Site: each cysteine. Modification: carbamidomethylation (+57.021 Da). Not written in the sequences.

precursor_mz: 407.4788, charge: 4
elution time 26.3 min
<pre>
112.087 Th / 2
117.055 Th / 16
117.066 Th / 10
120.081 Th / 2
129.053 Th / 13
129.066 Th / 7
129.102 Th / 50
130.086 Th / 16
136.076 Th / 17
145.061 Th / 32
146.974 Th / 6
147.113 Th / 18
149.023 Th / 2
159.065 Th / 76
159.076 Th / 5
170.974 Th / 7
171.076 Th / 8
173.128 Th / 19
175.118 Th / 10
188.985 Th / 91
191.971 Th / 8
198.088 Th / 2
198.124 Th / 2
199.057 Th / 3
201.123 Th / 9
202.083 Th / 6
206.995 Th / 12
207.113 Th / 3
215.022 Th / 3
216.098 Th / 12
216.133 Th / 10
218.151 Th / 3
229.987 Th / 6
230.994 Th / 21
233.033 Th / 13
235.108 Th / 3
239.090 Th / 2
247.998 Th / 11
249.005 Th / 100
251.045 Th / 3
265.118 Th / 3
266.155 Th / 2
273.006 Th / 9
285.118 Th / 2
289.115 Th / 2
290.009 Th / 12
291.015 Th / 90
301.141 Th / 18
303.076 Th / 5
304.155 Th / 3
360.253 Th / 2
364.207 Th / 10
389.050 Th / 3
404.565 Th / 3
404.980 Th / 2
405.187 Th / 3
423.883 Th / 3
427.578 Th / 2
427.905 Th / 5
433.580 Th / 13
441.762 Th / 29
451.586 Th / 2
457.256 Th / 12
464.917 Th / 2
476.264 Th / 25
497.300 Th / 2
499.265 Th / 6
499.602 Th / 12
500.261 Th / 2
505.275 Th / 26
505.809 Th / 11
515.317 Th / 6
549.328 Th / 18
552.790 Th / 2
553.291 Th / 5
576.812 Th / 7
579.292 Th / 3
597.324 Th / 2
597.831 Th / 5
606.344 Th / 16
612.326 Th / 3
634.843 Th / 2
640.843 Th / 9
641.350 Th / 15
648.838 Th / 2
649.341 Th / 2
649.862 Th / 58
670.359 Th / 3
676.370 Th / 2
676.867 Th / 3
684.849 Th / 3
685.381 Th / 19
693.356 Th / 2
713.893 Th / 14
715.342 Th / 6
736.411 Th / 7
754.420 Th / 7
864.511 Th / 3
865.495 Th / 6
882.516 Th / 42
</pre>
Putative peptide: ISGASNSKPNRPSLAK
Certainty: very strong, 99%
Runners-up: n/a
Molecular formula: C68H119N23O23 | Share of listed intensity explained: 38% | Bond coverage: 12 of 15 | From protein: E3 ubiquitin-protein ligase HERC2 (HERC2, O95714) | Species: Homo sapiens | Residues the ladder does not order: P9-R11, P12-S13
Peak assignments: y1 (147.113), y2 (218.151), y5 (515.317), y8 (882.516), y8 2+ (441.762), y9 2+ (505.809), y10 2+ (549.328), y11 2+ (606.344), y11 3+ (404.565), y12 2+ (649.862), y12 3+ (433.580), y13 2+ (685.381), y13 3+ (457.256), y14 2+ (713.893), y14 3+ (476.264), y15 3+ (505.275), b2 (201.123), b13 2+ (648.838), y1-H2O (129.102), y1-NH3 (130.086), y8-H2O (864.511), y8-NH3 (865.495), y11-NH3 2+ (597.831), y12-NH3 2+ (641.350), y13-H2O 2+ (676.370), y13-NH3 2+ (676.867), a2 (173.128), internal SGA-H2O (198.088), internal SGA (216.098), internal SNS (289.115), imm R-NH3 (112.087), b13 2+ iso1 (649.341)

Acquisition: The biological source of the sample is Homo sapiens. Proteins were subjected to digestion with trypsin. Fragmentation mode: HCD.